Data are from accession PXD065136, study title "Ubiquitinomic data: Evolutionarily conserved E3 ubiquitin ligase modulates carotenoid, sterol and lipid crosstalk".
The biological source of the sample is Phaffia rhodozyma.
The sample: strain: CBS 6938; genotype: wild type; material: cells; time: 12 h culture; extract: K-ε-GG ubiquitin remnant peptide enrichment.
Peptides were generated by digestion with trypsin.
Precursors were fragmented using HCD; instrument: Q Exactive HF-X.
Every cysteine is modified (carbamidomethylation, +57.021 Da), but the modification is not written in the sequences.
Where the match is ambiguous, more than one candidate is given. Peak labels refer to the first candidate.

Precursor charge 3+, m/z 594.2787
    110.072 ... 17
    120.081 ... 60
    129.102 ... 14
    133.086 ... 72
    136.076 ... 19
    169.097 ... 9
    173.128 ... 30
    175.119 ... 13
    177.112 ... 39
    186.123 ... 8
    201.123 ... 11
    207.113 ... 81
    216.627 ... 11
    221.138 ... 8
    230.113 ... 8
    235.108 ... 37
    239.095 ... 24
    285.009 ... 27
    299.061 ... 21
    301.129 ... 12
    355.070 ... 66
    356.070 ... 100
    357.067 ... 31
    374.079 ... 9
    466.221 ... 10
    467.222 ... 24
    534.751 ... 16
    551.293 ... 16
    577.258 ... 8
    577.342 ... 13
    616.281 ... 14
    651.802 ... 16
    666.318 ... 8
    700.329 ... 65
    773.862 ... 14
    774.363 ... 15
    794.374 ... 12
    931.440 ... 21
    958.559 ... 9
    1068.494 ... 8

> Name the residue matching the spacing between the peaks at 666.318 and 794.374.
Observed difference: 128.056. Matching residue: glutamine (Q). Residue mass: 128.059.

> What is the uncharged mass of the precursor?
By the relation M = (m/z − 1.00728) × 3, M is 1779.814 Da.

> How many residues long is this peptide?
Residue count: 14.

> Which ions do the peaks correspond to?
| m/z | ion |
|---|---|
| 207.113 | a2 |
| 700.329 | y11(2+) |
| 120.081 | F immonium |
| 235.108 | b2 |
| 467.222 | y11(3+) |
| 931.440 | y7 |
| 136.076 | Y immonium |
| 110.072 | H immonium |
| 551.293 | y4 |
| 651.802 | y10(2+) |
| 534.751 | y8(2+) |
| 774.363 | y12(2+) isotope |
| 616.281 | y9(2+) |
| 773.862 | y12(2+) |
| 175.119 | y1 |
| 301.129 | YH internal |
| 794.374 | y6 |
| 466.221 | y7(2+) |
| 169.097 | PA internal |
| 666.318 | y5 |
| 230.113 | TQ internal |
| 1068.494 | y8 |

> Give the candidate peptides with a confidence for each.
SFFPAYHHQDFTQR [near certain]